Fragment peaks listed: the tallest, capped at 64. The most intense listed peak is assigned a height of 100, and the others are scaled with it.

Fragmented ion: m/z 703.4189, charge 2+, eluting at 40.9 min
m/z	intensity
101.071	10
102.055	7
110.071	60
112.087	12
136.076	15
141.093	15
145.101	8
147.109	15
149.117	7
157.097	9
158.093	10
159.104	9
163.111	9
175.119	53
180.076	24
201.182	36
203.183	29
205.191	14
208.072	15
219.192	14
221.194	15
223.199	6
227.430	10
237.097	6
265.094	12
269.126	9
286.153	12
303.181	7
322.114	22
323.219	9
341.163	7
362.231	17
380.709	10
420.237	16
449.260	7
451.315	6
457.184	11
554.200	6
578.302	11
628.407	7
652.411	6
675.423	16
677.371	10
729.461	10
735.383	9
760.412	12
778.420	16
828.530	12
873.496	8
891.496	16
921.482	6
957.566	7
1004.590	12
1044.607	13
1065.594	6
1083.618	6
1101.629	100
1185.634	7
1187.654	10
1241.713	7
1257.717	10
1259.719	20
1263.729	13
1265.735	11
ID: [iTRAQ8plex]-GSEVTLLVQR
Assignment confidence: very high, 99%
Molecular formula: C54[13C]7H108N17[15N]O19; Calculated mass: 1404.8243 Da; Backbone bonds with an ion: 9 of 9; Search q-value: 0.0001; Measured neutral mass: 1404.823 Da
Assigned peaks: 101.071 = immonium Q | 102.055 = immonium E | 112.087 = immonium R-NH3 | 158.093 = y1-NH3+ | 175.119 = y1+ | 286.153 = y2-NH3+ | 303.181 = y2+ | 362.231 = b1+ | 449.260 = b2+ | 578.302 = b3+ | 628.407 = y5+ | 677.371 = b4+ | 729.461 = y6+ | 760.412 = b5-H2O+ | 778.420 = b5+ | 828.530 = y7+ | 873.496 = b6-H2O+ | 891.496 = b6+ | 957.566 = y8+ | 1004.590 = b7+ | 1044.607 = y9+

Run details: Material from Capra hircus was analysed. Conditions of this sample: strain: Anhui white goat; material: ovary; itraq mix: prepubertal and pubertal ovaries. The proteins were cleaved with trypsin. Mass spectrometer: Q Exactive HF.